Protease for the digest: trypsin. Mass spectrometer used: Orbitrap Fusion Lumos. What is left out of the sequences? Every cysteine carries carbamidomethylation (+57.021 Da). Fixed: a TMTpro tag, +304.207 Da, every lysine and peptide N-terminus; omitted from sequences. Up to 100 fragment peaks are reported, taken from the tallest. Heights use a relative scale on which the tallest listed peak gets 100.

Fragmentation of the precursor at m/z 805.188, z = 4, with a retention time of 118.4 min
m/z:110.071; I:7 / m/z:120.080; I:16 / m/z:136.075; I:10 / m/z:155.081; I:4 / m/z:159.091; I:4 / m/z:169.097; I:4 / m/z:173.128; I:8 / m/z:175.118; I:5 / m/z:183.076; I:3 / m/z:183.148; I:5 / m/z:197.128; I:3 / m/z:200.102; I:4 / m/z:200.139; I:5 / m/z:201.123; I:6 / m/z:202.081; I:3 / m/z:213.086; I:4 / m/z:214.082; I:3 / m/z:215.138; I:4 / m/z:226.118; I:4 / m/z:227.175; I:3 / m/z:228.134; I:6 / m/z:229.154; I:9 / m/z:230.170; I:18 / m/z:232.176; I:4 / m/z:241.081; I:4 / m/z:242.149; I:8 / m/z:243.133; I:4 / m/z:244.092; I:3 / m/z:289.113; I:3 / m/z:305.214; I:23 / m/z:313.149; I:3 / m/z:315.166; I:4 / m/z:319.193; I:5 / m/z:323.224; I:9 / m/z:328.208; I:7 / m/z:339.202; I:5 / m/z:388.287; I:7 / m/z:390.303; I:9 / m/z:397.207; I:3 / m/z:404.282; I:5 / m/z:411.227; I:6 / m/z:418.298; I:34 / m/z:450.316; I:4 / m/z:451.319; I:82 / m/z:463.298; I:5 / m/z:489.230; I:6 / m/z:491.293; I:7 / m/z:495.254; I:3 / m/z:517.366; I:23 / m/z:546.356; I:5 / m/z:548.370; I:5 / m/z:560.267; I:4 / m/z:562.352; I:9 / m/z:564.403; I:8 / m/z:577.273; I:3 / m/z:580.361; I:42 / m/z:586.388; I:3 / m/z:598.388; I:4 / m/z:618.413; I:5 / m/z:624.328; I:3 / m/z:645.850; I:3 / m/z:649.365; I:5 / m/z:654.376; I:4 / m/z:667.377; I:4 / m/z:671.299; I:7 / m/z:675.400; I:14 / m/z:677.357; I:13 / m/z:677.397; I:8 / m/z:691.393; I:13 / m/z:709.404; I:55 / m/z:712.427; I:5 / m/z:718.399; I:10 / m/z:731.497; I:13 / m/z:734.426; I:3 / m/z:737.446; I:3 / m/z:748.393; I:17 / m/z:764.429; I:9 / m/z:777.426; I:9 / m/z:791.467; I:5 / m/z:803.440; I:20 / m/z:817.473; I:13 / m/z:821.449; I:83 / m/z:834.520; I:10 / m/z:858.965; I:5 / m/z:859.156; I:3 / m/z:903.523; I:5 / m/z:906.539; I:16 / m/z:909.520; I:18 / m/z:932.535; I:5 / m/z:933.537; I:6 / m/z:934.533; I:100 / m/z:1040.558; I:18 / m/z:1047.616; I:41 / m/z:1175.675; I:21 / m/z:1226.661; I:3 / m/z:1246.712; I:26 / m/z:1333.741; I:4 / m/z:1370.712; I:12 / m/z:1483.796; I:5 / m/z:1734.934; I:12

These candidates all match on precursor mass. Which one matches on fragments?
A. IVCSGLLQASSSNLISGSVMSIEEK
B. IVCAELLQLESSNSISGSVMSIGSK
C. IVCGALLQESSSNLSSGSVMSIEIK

A. Matched b and y ions stand at 19 for A, 4 for B and 6 for C.

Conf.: 99%
Peak labels: {"b6": 934.533, "b5": 821.449, "y1": 451.319, "y3": 709.404, "y2": 580.361, "b7": 1047.616, "b1": 418.298, "b9": 1246.712, "b2": 517.366, "intact tag": 305.214, "b8": 1175.675, "b5-H2O": 803.440, "y6": 1040.558, "y5": 909.520, "a6": 906.539, "y3-H2O": 691.393, "b14": 1734.934, "y10": 1370.712, "a1": 390.303, "y2-H2O": 562.352, "b4": 764.429, "internal-IS-CO": 173.128, "b3": 677.397, "internal-LQ": 242.149, "internal-IS": 201.123, "internal-NL": 228.134, "internal-NL-CO": 200.139, "y11": 1483.796, "internal-IE-CO": 215.138, "internal-SNL": 315.166, "internal-IE": 243.133, "b10": 1333.741, "internal-QA": 200.102, "internal-SN": 202.081, "internal-LL": 227.175, "y8": 1226.661, "internal-SSN": 289.113}